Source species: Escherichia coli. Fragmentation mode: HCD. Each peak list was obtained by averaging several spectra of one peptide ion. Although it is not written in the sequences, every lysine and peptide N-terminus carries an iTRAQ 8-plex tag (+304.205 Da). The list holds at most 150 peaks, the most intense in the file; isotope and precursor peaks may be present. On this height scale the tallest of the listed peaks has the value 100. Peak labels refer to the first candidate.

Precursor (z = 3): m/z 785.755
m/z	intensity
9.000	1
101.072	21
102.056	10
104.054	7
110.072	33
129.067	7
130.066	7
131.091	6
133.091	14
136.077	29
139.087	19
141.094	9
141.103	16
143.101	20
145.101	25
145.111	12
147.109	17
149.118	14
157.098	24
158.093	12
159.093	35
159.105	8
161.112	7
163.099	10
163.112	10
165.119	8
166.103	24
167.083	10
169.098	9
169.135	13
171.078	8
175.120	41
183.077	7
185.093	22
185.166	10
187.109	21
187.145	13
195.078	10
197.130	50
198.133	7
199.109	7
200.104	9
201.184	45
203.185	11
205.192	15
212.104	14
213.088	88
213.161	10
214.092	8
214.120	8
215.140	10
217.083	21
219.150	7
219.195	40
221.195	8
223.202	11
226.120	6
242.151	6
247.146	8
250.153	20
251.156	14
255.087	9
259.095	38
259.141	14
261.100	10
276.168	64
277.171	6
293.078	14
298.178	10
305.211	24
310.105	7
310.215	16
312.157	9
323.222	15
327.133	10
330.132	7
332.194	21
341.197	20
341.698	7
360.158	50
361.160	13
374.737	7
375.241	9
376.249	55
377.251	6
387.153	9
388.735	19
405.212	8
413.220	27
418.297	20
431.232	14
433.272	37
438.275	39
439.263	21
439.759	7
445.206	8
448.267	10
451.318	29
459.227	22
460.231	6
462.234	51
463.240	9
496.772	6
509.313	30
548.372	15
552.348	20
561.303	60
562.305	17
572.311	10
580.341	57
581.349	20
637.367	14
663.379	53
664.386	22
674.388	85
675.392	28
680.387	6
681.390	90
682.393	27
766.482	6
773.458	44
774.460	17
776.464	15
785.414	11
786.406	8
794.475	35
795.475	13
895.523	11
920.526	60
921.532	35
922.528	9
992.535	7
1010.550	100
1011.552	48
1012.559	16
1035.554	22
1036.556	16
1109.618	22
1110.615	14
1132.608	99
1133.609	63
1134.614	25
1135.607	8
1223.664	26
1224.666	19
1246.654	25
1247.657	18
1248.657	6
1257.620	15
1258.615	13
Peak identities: 102.056 imm E | 157.098 internal VG | 158.093 y1-NH3 | 175.120 y1 | 185.093 internal PD-CO | 185.166 internal VI-CO | 187.145 internal TI-CO | 197.130 internal TI-H2O | 198.133 internal TI-H2O M+1 | 212.104 internal NP | 213.088 internal PD | 213.161 internal VI | 214.092 internal PD M+1 | 214.120 internal VN | 215.140 internal TI | 217.083 internal TD | 219.150 internal FV-CO | 247.146 internal FV | 259.141 y2-NH3 | 276.168 y2 | 277.171 y2 M+1 | 305.211 intact tag | 327.133 internal NPD | 360.158 internal PDF | 361.160 internal PDF M+1 | 376.249 b1 | 377.251 b1 M+1 | 405.212 y3 | 433.272 b2 | 445.206 y4-NH3 | 459.227 internal PDFV | 460.231 internal PDFV M+1 | 462.234 y4 | 463.240 y4 M+1 | 552.348 a3 | 561.303 y5 | 562.305 y5 M+1 | 572.311 internal PDFVI | 580.341 b3 | 581.349 b3 M+1 | 663.379 b4-H2O | 664.386 b4-H2O M+1 | 674.388 y6 | 675.392 y6 M+1 | 681.390 b4 | 682.393 b4 M+1 | 766.482 a5 | 773.458 y7 | 774.460 y7 M+1 | 776.464 b5-H2O | 794.475 b5 | 795.475 b5 M+1 | 895.523 b6 | 920.526 y8 | 921.532 y8 M+1 | 922.528 y8 M+2 | 992.535 b7-H2O | 1010.550 b7 | 1011.552 b7 M+1 | 1012.559 b7 M+2 | 1035.554 y9 | 1036.556 y9 M+1 | 1109.618 b8 | 1110.615 b8 M+1 | 1132.608 y10 | 1133.609 y10 M+1 | 1134.614 y10 M+2 | 1135.607 y10 M+3 | 1223.664 b9 | 1224.666 b9 M+1 | 1246.654 y11 | 1247.657 y11 M+1 | 1248.657 y11 M+2
Candidates, best first: {"AGFTITDVNPDFVIVGETR": 0.99}
Formula: C99[13C]7H167N26[15N]O33 | Explained intensity: 64% | Backbone bonds with an ion: 18 of 18 | Protein: Ribonucleotide monophosphatase NagD (nagD, P0AF24) | Protein positions: 102-120 | Species: Escherichia coli | Residues whose order the peaks leave open: none